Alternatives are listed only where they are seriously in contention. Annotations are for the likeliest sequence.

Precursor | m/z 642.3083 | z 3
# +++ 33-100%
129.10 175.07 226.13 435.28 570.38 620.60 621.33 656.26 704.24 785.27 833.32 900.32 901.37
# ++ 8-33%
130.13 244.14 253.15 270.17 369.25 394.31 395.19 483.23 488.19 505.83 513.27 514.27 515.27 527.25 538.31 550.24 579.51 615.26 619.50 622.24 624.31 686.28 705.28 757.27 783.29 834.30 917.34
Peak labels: 175.07 y1 +R, 435.28 y3 +FL, 550.24 y4 +D, 621.33 y5 +A, 513.27 y8(2+) +KEM[Oxidation], 270.17 b2 +LR, 527.25 b4 +EQ, 656.26 b5 +E, 785.27 b6 +E, 900.32 b7 +D, 579.51 b9(2+) +KE, 253.15 b2-NH3, 505.83 b8-H2O(2+), 570.38 b9-H2O(2+) or y9(2+), 622.24 y5 isotope, 901.37 b7 isotope
First choice: LREQEEDKEM[Oxidation]ADFLR, probability 99%
Formula: C80H129N23O30S
Calculated mass: 1923.8996 Da
Error: +1.8 ppm
Backbone bonds with an ion: 10 of 14
Source protein: bMERB domain-containing protein 1 (Bmerb1, Q8R1Y2)
Location: 138-152
Protein's organism: Mus musculus
Order not fixed by the main ion series: L1-R2, E3-Q4, K8-E9, F13-L14

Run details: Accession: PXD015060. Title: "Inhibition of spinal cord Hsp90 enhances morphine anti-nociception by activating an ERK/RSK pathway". Organism(s): Mus musculus. Experimental condition: material: spinal cord lysate; extract: SDS-PAGE gel slice, in-gel trypsin digest. Data were collected on Orbitrap Fusion Lumos. Fragment m/z values are accurate only to about 0.5.